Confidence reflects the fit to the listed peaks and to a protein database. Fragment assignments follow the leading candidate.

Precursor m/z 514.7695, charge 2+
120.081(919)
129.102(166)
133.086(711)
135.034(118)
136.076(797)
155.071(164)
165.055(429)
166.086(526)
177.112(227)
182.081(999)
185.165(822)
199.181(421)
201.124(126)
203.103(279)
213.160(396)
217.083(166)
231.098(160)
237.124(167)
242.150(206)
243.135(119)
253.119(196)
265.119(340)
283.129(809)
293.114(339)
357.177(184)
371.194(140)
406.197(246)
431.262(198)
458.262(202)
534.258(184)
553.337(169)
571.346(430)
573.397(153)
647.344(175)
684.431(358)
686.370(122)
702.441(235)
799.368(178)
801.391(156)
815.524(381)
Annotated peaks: 182.081: y1 | 283.129: y2 | 136.076: imm Y | 265.119: a2 | 293.114: b2 | 406.197: b3 | 534.258: b4 | 647.344: b5 | 371.194: int ELQ
Putative peptide: YELQLVTY (prob. 99%)
Calculated monoisotopic mass: 1027.5226 Da; Organism: Homo sapiens; Observed mass: 1027.524 Da; Order not shown by the fragments: Y1-E2

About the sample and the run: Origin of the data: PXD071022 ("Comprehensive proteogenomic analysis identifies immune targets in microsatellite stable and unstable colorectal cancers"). Species of origin: Homo sapiens. Experimental condition: material: primary tumor tissue (large intestine); clinical group: colorectal adenocarcinoma; extract: HLA class I peptides (W6/32 immunoprecipitation). There was no protease digestion in this experiment. MS used: Orbitrap Ascend.